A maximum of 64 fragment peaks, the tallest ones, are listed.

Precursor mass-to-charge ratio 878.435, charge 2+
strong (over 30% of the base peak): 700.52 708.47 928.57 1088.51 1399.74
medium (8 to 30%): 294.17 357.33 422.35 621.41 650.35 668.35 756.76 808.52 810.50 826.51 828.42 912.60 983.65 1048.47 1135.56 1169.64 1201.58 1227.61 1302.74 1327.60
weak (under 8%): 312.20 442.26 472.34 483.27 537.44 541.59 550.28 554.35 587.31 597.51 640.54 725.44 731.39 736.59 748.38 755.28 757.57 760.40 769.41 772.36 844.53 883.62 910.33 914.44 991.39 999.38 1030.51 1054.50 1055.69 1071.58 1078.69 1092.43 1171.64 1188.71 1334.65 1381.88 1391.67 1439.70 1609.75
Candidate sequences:
1. GWLPTLC[Carbamidomethyl]GYSAQGAFK: almost certain
Modifications: carbamidomethylation on C7 | Chemical formula: C81H118N20O22S | Cleavages seen: 13 of 15 | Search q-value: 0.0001 | Precursor neutral mass: 1754.855 Da | Stretches of unproven order: G1-W2, G8-Y9
Peaks accounted for:
- y_2, 294.17
- y_4, 422.35
- y_5, 550.28
- y_6, 621.41
- y_7, 708.47
- y_9, 928.57
- y_10, 1088.51
- y_11, 1201.58
- y_12, 1302.74
- y_13, 1399.74
- y_13²⁺, 700.52
- y_14²⁺, 756.76
- b_3, 357.33
- b_6, 668.35
- b_7, 828.42
- b_9, 1048.47
- b_10, 1135.56
- b_12, 1334.65
- b_13, 1391.67
- b_15, 1609.75
- y_10-NH3, 1071.58
- b_5-H2O, 537.44
- b_6-H2O, 650.35
- b_7-H2O, 810.50
- b_9-H2O, 1030.51
- b_11-H2O, 1188.71
- a_6, 640.54

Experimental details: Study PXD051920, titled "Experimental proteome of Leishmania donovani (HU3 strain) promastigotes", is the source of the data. Sample source (organism): Leishmania donovani. Recorded for this sample: strain: HU3; material: promastigote cells; time: mid-logarithmic growth phase; medium: RPMI with 10% fetal bovine serum and hemin. The enzyme used for digestion was trypsin. Note that the instrument was LTQ Orbitrap Velos. MS2 resolution: low (0.5 m/z tolerance).